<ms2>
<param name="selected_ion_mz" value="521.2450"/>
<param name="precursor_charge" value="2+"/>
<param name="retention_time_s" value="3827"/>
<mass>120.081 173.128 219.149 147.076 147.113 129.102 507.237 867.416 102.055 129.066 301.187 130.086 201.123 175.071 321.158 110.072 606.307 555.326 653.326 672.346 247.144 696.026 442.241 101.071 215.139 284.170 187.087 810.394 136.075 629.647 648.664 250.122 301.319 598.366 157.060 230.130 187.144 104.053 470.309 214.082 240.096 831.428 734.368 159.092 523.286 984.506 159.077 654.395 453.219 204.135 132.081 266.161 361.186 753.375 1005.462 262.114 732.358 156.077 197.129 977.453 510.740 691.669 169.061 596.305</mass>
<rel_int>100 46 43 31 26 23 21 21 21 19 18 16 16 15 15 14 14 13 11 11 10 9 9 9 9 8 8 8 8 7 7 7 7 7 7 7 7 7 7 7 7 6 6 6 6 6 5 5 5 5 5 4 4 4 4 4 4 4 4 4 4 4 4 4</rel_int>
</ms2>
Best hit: SSGGFVWACK
Chance of being right: 99%
Molecular formula: C47H68N12O13S
Theoretical neutral mass: 1040.4750 Da
Explained intensity: 43%
Cleavages seen: 8 of 9
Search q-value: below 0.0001
Peak annotations:
120.08 imm F
147.08 a2
147.11 y1
129.10 y1-H2O
507.24 y4
867.42 y8
130.09 y1-NH3
175.07 b2
321.16 y3
606.31 y5
810.39 y7
250.12 y2
157.06 b2-H2O
214.08 b3-H2O
159.09 imm W
361.19 internal GGFV
753.38 y6

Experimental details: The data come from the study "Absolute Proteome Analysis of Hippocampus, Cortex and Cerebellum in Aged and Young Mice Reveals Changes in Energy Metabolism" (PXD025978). The sample was taken from Mus musculus. The sample: strain: C57BL/10J; extract: SDS lysate, MED FASP LysC and trypsin digest. Cleavage enzyme: trypsin. Tandem mass spectra were obtained on Q Exactive HF by means of HCD fragmentation.